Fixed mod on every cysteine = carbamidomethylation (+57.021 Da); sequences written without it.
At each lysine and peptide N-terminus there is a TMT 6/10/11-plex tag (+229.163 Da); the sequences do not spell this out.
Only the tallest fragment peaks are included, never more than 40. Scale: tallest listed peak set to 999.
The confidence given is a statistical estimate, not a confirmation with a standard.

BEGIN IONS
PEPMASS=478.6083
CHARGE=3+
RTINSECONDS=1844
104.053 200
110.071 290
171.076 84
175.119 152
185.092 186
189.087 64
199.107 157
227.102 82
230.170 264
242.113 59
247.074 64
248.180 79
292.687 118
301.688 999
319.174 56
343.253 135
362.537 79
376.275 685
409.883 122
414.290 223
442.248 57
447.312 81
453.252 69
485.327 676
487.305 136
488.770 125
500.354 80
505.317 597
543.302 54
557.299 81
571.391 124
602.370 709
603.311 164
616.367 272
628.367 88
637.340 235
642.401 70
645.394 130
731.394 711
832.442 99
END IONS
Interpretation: LAAMDTPEK
Confidence in the match: 99%
Alternative assignments: none found
Mods: only the fixed ones
Formula: C57[13C]8H110N12[15N]2O19S
Error: +2.0 ppm
Explained intensity: 71%
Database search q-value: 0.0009
Measured neutral mass: 1432.803 Da
Cleavage: one end was not made by the enzyme
Residues the ladder does not order: none
Peak annotations: M immonium (104.053) | internal TP (199.107) | internal PE (227.102) | tag ion (230.170) | internal MD (247.074) | y3-H2O++ (292.687) | y3++ (301.688) | b1 (343.253) | y1 (376.275) | b2 (414.290) | b3 (485.327) | y2-H2O (487.305) | y2 (505.317) | y3 (602.370) | b4 (616.367) | b5 (731.394) | b6 (832.442)

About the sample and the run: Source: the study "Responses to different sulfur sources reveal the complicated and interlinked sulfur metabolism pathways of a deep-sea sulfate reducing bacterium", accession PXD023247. The material is from Oceanidesulfovibrio marinus. Conditions of this sample: run type: fraction series; strain: CS1; material: cells. Peptides were generated by digestion with trypsin. Acquired on Q Exactive Plus with HCD.